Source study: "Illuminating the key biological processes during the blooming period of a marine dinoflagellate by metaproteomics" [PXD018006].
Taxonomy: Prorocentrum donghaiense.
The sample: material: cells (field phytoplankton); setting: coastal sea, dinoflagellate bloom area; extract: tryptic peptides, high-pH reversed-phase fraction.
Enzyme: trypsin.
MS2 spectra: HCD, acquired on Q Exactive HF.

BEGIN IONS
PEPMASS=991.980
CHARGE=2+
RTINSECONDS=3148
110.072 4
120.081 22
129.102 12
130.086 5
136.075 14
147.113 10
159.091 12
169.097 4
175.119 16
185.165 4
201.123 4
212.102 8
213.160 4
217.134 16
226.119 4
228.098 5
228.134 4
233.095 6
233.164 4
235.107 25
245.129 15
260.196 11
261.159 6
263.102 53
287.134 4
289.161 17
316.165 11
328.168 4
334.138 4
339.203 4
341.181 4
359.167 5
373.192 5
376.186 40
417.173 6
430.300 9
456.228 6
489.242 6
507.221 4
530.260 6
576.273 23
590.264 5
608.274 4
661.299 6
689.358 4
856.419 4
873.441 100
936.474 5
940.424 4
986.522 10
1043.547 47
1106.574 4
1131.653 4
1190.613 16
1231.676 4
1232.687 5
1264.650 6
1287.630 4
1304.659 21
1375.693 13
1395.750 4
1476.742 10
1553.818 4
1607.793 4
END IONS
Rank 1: DFIMTANFGLPSISAENR
Certainty: 90%
PTMs: none
Chemical formula: C87H135N23O28S
Calculated monoisotopic mass: 1981.9568 Da
Matched intensity: 67%
Backbone bonds with an ion: 14 of 17
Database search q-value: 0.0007
Measured neutral mass: 1981.945 Da
Peak assignments: 873.441 = y8, 263.102 = b2, 1043.547 = y10, 376.186 = b3, 235.107 = a2, 576.273 = y5, 120.081 = imm. F, 1304.659 = y12, 289.161 = y2, 1190.613 = y11, 175.119 = y1, 1375.693 = y13, 1476.742 = y14, 986.522 = y9, 489.242 = y4, 661.299 = b6-18, 233.095 = MT internal, 261.159 = FI internal, 590.264 = b5-18, 1287.630 = y12-17, 1607.793 = y15, 608.274 = b5, 856.419 = y8-17, 233.164 = FI-28 internal, 689.358 = y6, 507.221 = b4, 940.424 = b8, 287.134 = TAN internal, 201.123 = SI internal